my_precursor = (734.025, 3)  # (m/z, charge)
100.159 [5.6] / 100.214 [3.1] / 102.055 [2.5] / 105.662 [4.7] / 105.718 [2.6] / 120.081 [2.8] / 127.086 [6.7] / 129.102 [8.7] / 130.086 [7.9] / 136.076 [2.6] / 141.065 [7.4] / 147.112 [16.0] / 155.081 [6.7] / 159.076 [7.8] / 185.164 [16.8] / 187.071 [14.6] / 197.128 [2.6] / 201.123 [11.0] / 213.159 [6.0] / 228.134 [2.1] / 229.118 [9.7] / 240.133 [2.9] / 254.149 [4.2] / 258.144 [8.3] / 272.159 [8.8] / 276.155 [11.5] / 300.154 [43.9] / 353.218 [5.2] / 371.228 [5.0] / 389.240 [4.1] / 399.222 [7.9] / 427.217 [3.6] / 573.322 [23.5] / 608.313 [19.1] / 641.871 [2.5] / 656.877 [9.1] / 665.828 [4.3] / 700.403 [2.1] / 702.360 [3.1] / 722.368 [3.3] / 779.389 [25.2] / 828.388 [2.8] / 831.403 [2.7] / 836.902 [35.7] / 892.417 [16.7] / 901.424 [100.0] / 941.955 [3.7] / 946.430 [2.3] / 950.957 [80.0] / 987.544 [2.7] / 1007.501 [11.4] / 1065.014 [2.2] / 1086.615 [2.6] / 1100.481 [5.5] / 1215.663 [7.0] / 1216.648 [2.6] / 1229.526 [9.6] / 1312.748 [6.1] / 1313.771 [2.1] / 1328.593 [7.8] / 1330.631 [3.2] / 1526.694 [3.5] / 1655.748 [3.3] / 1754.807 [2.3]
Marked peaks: 102.055 is immonium E | 129.102 is y1-H2O | 130.086 is y1-NH3 | 147.112 is y1 | 159.076 is a2 | 185.164 is internal IV-CO | 187.071 is b2 | 201.123 is internal SL | 213.159 is internal IV | 228.134 is internal NL | 229.118 is internal DI | 258.144 is y2-H2O | 272.159 is a3 | 276.155 is y2 | 300.154 is b3 | 371.228 is y3-H2O | 389.240 is y3 | 399.222 is b4 | 427.217 is internal EPSL | 573.322 is y5 | 608.313 is y10²⁺ | 665.828 is y11²⁺ | 702.360 is y6 | 722.368 is y12²⁺ | 779.389 is y13²⁺ | 828.388 is y14-NH3²⁺ | 831.403 is y7 | 836.902 is y14²⁺ | 892.417 is y15-H2O²⁺ | 901.424 is y15²⁺ | 941.955 is y16-H2O²⁺ | 946.430 is y8 | 950.957 is y16²⁺ | 1007.501 is y17²⁺ | 1065.014 is y18²⁺
Suggested sequence: ADIVEDNLDLRDEEPSLEK (confidence 99%)
Molecular formula: C92H150N24O38 | Explained intensity: 80% | Cleavages seen: 16 of 18 | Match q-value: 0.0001 | Source protein: Folylpolyglutamate synthase (Mp_5g23700, A0AAF6BLK3) | Protein positions: 310-328 | Species: Marchantia polymorpha | Residues the ladder does not order: L10-R11, P15-S16

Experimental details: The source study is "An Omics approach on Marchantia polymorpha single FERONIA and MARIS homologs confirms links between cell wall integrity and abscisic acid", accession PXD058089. This one is from Marchantia polymorpha. The sample: run type: fraction series; material: thallus with rhizoids; pooled conditions: Tak-1, Tak-2, Mpfer-1, Mpmri-1; extract: strong cation exchange fractionation; fraction: SCX fraction 5. Proteolysis was carried out with trypsin. Which instrument and fragmentation? Q Exactive Plus and HCD.